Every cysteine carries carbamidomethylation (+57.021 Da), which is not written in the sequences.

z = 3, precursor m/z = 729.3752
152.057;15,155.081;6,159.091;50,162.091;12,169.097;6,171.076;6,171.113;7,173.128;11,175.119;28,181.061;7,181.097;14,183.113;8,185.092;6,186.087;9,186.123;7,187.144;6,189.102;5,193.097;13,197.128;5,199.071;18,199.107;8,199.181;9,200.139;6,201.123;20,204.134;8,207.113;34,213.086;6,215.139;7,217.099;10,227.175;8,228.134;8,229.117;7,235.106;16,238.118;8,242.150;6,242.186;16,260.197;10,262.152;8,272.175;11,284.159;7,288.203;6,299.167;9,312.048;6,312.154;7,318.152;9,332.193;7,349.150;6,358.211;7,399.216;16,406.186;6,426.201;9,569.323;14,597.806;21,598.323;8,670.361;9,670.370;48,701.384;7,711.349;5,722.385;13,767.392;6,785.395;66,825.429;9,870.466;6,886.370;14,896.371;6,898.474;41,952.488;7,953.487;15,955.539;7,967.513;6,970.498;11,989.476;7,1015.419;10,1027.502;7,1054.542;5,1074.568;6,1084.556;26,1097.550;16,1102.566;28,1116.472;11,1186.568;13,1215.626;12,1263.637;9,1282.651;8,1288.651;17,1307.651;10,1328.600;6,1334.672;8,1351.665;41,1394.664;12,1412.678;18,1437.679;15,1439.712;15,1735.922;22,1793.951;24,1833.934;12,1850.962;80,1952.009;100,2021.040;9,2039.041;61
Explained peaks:
175.119	y1
262.152	y2
399.216	y3
569.323	y5
670.361	y6
785.395	y7
898.474	y8
1084.556	y9
1793.951	y16
1850.962	y17
1952.009	y18
2039.041	y19
235.106	b2
989.476	b10
1102.566	b11
1288.651	b12
767.392	y7-H2O
1833.934	y17-NH3
967.513	y18-H2O²⁺
2021.040	y19-H2O
217.099	b2-H2O
207.113	a2
1074.568	a11
169.097	int PA
171.113	int GI
201.123	int ID-CO
229.117	int ID
159.091	Imm-W
Best hit: FSTGGTNRPAIWIDTGIHSR, probability 0.99
Error: +0.4 ppm
Backbone bonds with an ion: 13 of 19
Protein: Carboxypeptidase A1 (Cpa1, Q7TPZ8)
Position in protein: 162-181
Measured neutral mass: 2185.104 Da
Residues the ladder does not order: G5-A10, G16-I17

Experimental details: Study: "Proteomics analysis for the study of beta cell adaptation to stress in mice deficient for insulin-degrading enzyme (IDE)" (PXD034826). Sample from Mus musculus. Sample conditions: strain: NOD; material: pancreatic islets. Protease for the digest: trypsin. Spectra from timsTOF. Fragments with a clear isotope pattern were recalculated as singly charged ions.